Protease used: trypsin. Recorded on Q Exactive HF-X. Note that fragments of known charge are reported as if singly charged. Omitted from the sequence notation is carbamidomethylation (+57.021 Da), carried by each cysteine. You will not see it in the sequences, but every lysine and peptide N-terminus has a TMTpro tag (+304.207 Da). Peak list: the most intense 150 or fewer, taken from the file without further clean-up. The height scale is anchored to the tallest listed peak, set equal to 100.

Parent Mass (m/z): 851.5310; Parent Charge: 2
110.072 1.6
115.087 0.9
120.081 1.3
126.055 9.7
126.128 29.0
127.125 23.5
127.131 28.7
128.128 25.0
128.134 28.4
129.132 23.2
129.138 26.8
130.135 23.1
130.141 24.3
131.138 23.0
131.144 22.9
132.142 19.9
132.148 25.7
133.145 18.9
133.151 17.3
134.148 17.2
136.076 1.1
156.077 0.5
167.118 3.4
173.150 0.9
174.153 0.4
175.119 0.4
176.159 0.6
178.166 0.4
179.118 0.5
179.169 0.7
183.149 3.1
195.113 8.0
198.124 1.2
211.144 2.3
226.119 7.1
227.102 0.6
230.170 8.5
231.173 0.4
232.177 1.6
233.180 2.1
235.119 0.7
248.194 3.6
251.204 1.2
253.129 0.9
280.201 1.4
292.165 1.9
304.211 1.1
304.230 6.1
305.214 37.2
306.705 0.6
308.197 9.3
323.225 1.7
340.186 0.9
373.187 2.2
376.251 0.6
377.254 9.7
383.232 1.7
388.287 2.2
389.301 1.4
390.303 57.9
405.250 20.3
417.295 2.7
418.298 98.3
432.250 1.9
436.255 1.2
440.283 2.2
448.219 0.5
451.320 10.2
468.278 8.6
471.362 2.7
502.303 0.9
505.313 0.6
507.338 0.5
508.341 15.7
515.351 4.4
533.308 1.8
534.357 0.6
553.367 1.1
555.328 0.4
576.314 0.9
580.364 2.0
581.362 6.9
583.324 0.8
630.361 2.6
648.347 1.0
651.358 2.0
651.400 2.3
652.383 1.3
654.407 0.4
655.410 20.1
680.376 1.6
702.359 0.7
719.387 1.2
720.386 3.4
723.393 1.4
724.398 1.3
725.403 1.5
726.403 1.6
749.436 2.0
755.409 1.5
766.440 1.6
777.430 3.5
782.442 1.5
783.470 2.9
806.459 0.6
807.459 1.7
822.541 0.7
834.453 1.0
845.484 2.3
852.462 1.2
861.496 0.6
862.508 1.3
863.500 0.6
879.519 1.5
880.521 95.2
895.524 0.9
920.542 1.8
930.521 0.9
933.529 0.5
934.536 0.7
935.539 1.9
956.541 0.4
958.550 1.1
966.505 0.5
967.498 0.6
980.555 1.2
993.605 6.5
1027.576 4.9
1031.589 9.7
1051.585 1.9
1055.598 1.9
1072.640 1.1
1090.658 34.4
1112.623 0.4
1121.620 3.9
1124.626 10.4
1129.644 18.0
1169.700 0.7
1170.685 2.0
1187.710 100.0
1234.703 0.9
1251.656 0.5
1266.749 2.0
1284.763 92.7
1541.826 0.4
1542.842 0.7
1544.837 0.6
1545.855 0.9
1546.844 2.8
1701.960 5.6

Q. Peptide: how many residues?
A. The peptide is 10 residues long.

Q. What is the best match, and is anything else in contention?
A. IPPPLPQFGK
Confidence in the match: firm

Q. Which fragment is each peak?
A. imm(F) at 120.081, tag reporter at 126.128, tag reporter at 127.125, tag reporter at 127.131, tag reporter at 128.128, tag reporter at 128.134, tag reporter at 129.132, tag reporter at 129.138, tag reporter at 130.135, tag reporter at 130.141, tag reporter at 131.138, tag reporter at 131.144, tag reporter at 132.142, tag reporter at 132.148, tag reporter at 133.145, tag reporter at 133.151, tag reporter at 134.148, internal PP-CO at 167.118, internal PL-CO at 183.149, internal PP at 195.113, internal PQ-CO at 198.124, internal PL at 211.144, internal PQ at 226.119, internal PPP at 292.165, tag ion at 305.214, internal PPL at 308.197, internal PQF at 373.187, a1 at 390.303, internal PPPL at 405.250, b1 at 418.298, y5-NH3^2 at 432.250, internal PLPQ at 436.255, y1 at 451.320, internal PPPLP at 502.303, y2 at 508.341, b2 at 515.351, internal PPLPQ at 533.308, internal PLPQF at 583.324, internal PPPLPQ at 630.361, y3 at 655.410, internal PPLPQF at 680.376, y4-NH3 at 766.440, y4 at 783.470, b5 at 822.541, y5-NH3 at 863.500, y5 at 880.521, y6 at 993.605, y7 at 1090.658, y8-NH3 at 1170.685, y8 at 1187.710, y9 at 1284.763